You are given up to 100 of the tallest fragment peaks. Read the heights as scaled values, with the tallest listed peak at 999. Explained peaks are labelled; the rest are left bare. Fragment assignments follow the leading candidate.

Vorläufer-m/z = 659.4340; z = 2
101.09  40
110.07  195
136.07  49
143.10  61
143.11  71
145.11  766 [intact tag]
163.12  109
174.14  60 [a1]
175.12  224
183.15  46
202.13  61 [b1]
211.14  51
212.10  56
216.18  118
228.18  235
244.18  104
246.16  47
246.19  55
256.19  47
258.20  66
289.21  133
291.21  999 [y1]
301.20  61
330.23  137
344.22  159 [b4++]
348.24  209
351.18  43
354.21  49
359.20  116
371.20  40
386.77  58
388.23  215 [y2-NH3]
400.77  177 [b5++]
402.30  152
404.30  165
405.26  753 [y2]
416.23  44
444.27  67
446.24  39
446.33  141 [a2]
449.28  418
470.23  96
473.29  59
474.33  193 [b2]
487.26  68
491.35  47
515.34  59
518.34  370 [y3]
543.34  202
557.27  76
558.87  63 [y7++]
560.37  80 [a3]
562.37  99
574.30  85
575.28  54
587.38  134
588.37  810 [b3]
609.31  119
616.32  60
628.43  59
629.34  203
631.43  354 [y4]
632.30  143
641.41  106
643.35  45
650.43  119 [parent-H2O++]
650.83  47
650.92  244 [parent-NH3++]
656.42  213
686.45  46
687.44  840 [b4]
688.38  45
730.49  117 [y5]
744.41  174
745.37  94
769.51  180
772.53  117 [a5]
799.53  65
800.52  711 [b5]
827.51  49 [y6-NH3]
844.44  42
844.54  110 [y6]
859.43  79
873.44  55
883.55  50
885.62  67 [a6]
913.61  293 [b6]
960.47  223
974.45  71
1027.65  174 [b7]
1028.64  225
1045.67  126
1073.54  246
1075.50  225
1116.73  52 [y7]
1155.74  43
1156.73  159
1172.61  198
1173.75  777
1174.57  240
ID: [+144.1021]-GK[+144.1021]NVLINK[+144.1021]
Probability correct: 0.99
Modified residues: an iTRAQ 4-plex tag on the N-terminus, an iTRAQ 4-plex tag on K2 and an iTRAQ 4-plex tag on K8; Chemical formula: C51[13C]9H108N15[15N]3O14; Calculated monoisotopic mass: 1316.8505 Da; Error: +2.2 ppm; Share of listed intensity explained: 48%; Bond coverage: 7 of 7; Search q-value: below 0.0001; From protein: Calreticulin (Calr, P14211); Location: 152-159; Neutral mass: 1316.853 Da; Residues whose order the peaks leave open: none

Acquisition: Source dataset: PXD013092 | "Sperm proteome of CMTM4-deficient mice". The sample under study is from Mus musculus. Digestion: trypsin. Mass spectrometer: Q Exactive.